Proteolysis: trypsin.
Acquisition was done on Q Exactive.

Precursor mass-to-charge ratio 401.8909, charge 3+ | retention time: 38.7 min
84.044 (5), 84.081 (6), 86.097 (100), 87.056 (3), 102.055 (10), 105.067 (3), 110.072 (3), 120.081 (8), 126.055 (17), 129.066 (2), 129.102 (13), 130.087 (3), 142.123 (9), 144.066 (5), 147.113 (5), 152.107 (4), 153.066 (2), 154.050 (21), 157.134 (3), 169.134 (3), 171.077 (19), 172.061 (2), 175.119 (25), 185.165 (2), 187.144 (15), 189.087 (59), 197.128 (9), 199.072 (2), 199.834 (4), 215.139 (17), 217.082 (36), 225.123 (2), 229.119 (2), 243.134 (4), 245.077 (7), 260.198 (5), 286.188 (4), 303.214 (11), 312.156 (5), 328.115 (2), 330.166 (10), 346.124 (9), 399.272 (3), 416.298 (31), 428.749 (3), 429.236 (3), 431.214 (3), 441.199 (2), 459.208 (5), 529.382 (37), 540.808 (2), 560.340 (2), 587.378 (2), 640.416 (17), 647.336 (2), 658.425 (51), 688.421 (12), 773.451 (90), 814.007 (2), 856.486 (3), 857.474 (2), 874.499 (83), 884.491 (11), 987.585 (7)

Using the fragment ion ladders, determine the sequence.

Precursor m/z 401.8909 at 3+ works out to 1202.651 Da neutral mass.

Stepping through the y ions from the C-terminus, beginning from water plus a proton (19.018):
y1 175.119: +156.101 = R
y2 303.214: +128.095 = K
y3 416.298: +113.084 = L/I
y4 529.382: +113.084 = L/I
y5 658.425: +129.043 = E
y6 773.451: +115.026 = D
y7 874.499: +101.048 = T
y8 987.585: +113.086 = L/I
Delta mass, final y ion to intact peptide (MH+): 216.07 = maybe D + T, or E + S; order not shown

The b ions, taken from the N-terminus, build up from a proton (1.007):
b2 217.082: +216.075 = maybe D + T, or E + S; order not shown
b3 330.166: +113.084 = L/I
b4 431.214: +101.048 = T

Putting the steps together: [gap 216.075]LTDELLKR. This is not a full sequence. Any L could be I.

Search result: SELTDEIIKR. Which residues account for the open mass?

216.075 = SE (calculated 216.075)
Peptide mass: 1202.651 Da (calculated).

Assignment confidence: 0.99
Matched peaks:
  84.044 E-18 immonium
  84.081 K-17 immonium
  86.097 L/I immonium
  102.055 E immonium
  175.119 y1
  187.144 int LT-28
  189.087 a2
  197.128 int LT-18
  199.072 b2-18
  215.139 int LT
  217.082 b2
  225.123 int EL-18
  243.134 int EL
  245.077 int DE
  286.188 y2-17
  303.214 y2
  312.156 b3-18
  328.115 int TDE-18
  330.166 b3
  346.124 int TDE
  399.272 y3-17
  416.298 y3
  428.749 y7-18^2
  429.236 y7-17^2
  431.214 b4
  459.208 int ELTD
  529.382 y4
  640.416 y5-18
  658.425 y5
  773.451 y6
  856.486 y7-18
  857.474 y7-17
  874.499 y7
  987.585 y8